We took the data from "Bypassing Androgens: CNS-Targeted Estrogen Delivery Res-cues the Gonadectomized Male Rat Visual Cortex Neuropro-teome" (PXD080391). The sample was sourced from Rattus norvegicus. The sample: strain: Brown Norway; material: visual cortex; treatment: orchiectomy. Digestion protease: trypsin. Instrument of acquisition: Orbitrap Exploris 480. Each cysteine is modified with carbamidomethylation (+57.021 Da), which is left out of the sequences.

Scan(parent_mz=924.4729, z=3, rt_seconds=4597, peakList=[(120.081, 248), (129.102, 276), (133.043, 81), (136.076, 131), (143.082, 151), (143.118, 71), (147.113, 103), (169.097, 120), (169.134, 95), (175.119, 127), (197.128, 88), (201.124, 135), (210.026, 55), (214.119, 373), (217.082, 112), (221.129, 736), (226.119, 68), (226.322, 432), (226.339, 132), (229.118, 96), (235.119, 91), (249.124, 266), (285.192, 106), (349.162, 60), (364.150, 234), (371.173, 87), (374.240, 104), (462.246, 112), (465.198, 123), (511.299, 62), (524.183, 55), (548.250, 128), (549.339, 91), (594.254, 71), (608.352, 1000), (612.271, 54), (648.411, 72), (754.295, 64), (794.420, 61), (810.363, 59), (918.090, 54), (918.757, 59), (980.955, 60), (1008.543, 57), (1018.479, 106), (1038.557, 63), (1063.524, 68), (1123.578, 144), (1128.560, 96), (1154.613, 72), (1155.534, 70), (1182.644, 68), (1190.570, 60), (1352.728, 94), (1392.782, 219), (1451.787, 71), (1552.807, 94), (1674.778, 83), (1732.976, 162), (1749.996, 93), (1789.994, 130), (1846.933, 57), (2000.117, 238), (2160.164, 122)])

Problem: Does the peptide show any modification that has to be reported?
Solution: Modifications to report: none.

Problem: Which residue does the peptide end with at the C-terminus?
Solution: Lysine, symbol K.

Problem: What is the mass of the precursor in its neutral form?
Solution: M = (m/z − 1.00728) × 3 = 2770.397 Da.

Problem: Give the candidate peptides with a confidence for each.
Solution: TFDTFCPLGPALVTKDTIADPHNLK
Probability correct: 0.99

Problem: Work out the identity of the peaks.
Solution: y5+ at 608.352, a2+ at 221.129, y1-H2O+ at 129.102, b2+ at 249.124, immonium F at 120.081, y19+ at 2000.117, b3+ at 364.150, y16+ at 1732.976, y10+ at 1123.578, int. VT at 201.124, y17+ at 1789.994, b4+ at 465.198, y20+ at 2160.164, int. PA at 169.097, int. DT at 217.082, int. PHNL at 462.246, y3+ at 374.240, y1+ at 147.113, y12+ at 1352.728, int. PH at 235.119, int. PLGPAL at 549.339, int. CPL at 371.173, immonium C(cam) at 133.043, b5-H2O+ at 594.254, y13+ at 1451.787, int. GPA at 226.119, b6-H2O+ at 754.295, y4+ at 511.299, y7+ at 794.420, int. PHN at 349.162, y9+ at 1008.543, int. DTFC at 524.183, b5+ at 612.271